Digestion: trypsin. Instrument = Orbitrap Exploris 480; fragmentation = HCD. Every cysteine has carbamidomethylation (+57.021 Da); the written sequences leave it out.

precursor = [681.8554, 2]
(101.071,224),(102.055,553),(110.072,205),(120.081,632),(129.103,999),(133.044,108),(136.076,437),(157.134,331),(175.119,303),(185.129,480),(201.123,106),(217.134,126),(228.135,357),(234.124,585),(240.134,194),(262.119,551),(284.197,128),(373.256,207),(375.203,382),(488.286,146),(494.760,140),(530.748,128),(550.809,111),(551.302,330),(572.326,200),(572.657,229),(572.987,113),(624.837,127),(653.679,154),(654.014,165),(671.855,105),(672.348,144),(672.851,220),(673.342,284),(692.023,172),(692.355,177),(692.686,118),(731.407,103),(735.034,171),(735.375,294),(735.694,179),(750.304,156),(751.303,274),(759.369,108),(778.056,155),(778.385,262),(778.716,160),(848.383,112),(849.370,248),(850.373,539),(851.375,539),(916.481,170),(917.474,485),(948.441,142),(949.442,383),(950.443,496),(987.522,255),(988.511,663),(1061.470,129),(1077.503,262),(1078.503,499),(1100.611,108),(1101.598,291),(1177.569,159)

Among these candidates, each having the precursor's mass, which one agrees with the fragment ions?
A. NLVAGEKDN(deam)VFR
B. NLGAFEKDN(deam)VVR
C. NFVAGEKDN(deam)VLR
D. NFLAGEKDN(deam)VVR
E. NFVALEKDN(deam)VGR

(D)

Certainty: 0.98
Peak assignments:
102.055,imm E
120.081,imm F
175.119,y1
234.124,a2
262.119,b2
373.256,y3
375.203,b3
488.286,y4
494.760,y9 2+
551.302,y10 2+
624.837,y11 2+
672.851,p-H2O 2+
673.342,p-NH3 2+
731.407,y6
917.474,y8
988.511,y9
1101.598,y10